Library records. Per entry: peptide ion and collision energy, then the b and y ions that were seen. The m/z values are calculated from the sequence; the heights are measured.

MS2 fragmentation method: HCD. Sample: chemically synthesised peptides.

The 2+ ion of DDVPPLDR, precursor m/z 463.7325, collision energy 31
175.119 16 y1
231.061 27 b2
250.645 11 y4++
290.146 2 y2
299.171 67 y5++
330.130 3 b3
403.230 4 y3
500.283 49 y4
597.336 100 y5
696.404 4 y6

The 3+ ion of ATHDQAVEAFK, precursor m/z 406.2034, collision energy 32
147.113 81 y1
173.092 10 b2
183.113 3 y3++
213.093 2 b4++
277.122 7 b5++
294.181 86 y2
297.168 3 y5++
310.151 16 b3
312.640 4 b6++
362.175 1 b7++
365.218 53 y3
425.178 33 b4
494.261 100 y4
522.759 5 y9++
553.237 61 b5
573.283 3 y10++
593.329 32 y5
624.274 75 b6
664.366 7 y6
723.342 3 b7
792.425 1 y7
852.385 2 b8
907.452 3 y8

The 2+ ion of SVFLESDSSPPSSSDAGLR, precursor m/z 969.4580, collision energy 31
175.119 8 y1
187.108 9 b2
334.176 35 b3
345.224 5 y3
416.262 14 y4
447.260 8 b4
493.749 10 y10++
531.289 2 y5
576.303 4 b5
618.321 5 y6
705.353 4 y7
792.385 3 y8
865.394 3 b8
889.437 14 y9
986.490 100 y10
1073.522 18 y11
1160.554 18 y12
1275.581 12 y13
1362.613 23 y14
1491.656 12 y15
1604.740 4 y16

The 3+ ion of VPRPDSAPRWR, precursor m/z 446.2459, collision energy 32
175.119 8 y1
197.128 1 b2
307.680 6 y4++
326.674 1 b6++
343.198 2 y5++
353.230 4 b3
361.198 4 y2
362.193 1 b7++
386.714 100 y6++
444.228 1 y7++
450.282 1 b4
488.770 6 b9++
492.754 29 y8++
517.299 1 y3
565.309 45 b5
581.809 1 b10++
614.352 3 y4
619.331 5 y10++
652.341 6 b6
723.378 3 b7
772.421 1 y6
984.501 1 y8

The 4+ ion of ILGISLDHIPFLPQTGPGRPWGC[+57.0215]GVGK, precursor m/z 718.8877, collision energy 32
147.113 14 y1
204.134 28 y2
227.175 55 b2
284.197 26 b3
303.203 3 y3
360.224 4 y4
397.281 2 b4
425.245 4 b8++
518.593 38 y15+++
520.255 3 y5
530.313 2 b10++
577.276 8 y6
585.795 9 y11++
603.848 3 b11++
614.306 18 y12++
637.661 5 y18+++
664.830 34 y13++
675.356 3 y19+++
728.859 7 y14++
777.386 100 y15++
826.090 11 y23+++
833.928 11 y16++
849.483 23 b8
882.792 46 y25+++
907.462 8 y17++
920.487 11 y26+++
955.988 77 y18++
962.567 19 b9
1012.530 11 y19++
1138.573 5 y21++
1170.584 5 y11
1206.688 12 b11
1227.605 4 y12
1319.772 8 b12
1328.653 4 y13
1553.764 6 y15